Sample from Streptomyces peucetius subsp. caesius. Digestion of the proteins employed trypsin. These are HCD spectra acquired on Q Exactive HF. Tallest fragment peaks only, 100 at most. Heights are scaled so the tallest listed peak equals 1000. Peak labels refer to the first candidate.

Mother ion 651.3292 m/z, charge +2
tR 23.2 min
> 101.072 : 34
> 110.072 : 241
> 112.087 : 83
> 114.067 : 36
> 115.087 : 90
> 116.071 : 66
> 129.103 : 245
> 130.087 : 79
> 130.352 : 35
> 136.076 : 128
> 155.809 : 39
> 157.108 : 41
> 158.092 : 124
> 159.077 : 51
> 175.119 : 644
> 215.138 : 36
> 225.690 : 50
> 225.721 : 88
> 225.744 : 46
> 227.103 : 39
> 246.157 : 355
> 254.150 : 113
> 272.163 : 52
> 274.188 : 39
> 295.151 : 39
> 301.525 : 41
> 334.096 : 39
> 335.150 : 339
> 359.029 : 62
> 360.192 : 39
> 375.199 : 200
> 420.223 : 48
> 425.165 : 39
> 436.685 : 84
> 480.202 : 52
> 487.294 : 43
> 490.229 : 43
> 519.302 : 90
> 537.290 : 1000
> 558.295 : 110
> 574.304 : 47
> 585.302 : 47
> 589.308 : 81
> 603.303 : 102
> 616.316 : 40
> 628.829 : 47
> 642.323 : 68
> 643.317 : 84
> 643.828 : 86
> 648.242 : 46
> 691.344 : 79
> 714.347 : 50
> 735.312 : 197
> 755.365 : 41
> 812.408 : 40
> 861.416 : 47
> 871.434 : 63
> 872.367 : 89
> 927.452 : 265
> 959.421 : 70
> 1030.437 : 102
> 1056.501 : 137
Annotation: 175.12 -> y1 | 246.16 -> y2 | 927.45 -> b8 | 375.20 -> y3 | 1056.50 -> b9 | 158.09 -> y1-NH3 | 558.30 -> y9^2 | 603.30 -> y5 | 112.09 -> R-NH3 immonium | 642.32 -> prec-H2O^2 | 159.08 -> a2 | 585.30 -> y5-H2O | 490.23 -> y4 | 157.11 -> y1-H2O | 101.07 -> Q immonium
Assignment: ADREQVLDEAR
Match confidence: 0.98
Theoretical neutral mass: 1300.6371 Da
Share of listed intensity explained: 34%
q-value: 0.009
Neutral mass: 1300.644 Da